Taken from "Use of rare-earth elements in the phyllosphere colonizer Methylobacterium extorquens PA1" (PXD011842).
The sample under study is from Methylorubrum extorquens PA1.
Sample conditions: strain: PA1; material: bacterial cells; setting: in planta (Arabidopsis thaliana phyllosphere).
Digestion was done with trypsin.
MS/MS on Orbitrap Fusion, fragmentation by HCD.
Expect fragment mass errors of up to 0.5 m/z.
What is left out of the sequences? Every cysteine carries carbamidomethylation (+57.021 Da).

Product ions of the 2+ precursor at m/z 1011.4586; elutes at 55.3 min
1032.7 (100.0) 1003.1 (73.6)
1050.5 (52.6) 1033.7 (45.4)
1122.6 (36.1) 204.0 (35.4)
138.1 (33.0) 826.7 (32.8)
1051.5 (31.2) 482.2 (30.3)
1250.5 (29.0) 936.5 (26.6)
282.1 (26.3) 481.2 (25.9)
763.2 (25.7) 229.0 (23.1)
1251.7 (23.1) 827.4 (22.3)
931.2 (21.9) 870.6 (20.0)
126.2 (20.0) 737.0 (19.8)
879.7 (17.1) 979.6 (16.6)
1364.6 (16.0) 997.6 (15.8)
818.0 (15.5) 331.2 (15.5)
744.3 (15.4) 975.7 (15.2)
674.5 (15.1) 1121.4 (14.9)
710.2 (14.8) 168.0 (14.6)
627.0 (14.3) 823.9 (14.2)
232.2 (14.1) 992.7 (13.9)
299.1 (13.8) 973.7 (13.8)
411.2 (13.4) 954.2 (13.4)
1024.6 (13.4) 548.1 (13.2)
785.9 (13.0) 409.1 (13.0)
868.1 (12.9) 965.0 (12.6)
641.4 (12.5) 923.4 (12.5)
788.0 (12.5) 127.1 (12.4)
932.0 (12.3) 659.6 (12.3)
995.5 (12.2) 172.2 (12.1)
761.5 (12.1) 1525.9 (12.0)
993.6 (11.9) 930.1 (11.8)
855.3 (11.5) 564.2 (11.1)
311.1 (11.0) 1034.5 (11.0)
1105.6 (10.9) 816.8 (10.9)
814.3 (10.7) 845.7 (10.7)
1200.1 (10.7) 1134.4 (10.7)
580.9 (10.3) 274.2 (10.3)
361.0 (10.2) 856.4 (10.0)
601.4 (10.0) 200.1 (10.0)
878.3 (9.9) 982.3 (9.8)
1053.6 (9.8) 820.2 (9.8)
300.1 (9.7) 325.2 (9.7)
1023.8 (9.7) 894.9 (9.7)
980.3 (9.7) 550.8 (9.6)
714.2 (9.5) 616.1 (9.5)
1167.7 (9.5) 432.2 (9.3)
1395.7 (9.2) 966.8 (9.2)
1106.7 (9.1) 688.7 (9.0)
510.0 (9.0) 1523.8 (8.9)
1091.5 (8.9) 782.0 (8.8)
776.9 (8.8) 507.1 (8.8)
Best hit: QAVEACLEAATDGSETVDR, probability 0.99
Elemental formula: C80H132N24O35S
Theoretical neutral mass: 2020.9008 Da
Matched intensity: 21%
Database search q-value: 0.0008
Species: Methylorubrum extorquens
Order not fixed by the main ion series: Q1-A2, E4-A5, C6-L7, G13-R19
Labelled peaks: {"y10": 1050.5, "y10 13C": 1051.5, "b5-NH3": 482.2, "y12": 1250.5, "b3-NH3": 282.1, "b5-H2O": 481.2, "y7": 763.2, "y12 13C": 1251.7, "y9": 979.6, "a7": 744.3, "y11": 1121.4, "b3": 299.1, "b4-NH3": 411.2, "a2": 172.2, "b2": 200.1, "y8": 878.3, "y14": 1523.8}